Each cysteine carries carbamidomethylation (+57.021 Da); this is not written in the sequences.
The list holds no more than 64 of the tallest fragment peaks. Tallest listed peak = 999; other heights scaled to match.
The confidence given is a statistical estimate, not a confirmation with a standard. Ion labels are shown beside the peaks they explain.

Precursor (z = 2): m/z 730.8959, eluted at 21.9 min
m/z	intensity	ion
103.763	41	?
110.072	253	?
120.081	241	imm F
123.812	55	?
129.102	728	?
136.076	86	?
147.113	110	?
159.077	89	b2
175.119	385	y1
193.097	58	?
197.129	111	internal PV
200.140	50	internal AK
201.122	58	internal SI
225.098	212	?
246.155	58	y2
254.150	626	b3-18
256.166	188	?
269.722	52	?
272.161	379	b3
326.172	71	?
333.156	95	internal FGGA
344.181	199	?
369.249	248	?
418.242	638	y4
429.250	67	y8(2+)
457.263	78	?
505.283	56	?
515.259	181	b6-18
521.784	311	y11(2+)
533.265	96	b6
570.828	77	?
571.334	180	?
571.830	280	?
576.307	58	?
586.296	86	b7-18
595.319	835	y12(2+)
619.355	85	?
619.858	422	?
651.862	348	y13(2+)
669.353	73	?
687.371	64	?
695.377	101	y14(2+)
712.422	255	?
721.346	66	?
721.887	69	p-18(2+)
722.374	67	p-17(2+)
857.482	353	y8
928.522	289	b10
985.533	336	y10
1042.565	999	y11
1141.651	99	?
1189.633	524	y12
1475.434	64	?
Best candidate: ASIFGGAKPVDTAAR (high)
Modified residues: none; Chemical formula: C64H105N19O20; Calculated mass: 1459.7783 Da; Error: -0.7 ppm; Share of listed intensity explained: 64%; Backbone bonds with an ion: 11 of 14; Protein match: Eukaryotic translation initiation factor 4B (EIF4B, P23588); Precursor neutral mass: 1459.777 Da

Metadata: The origin of the sample is Homo sapiens. The spectra were recorded with HCD fragmentation.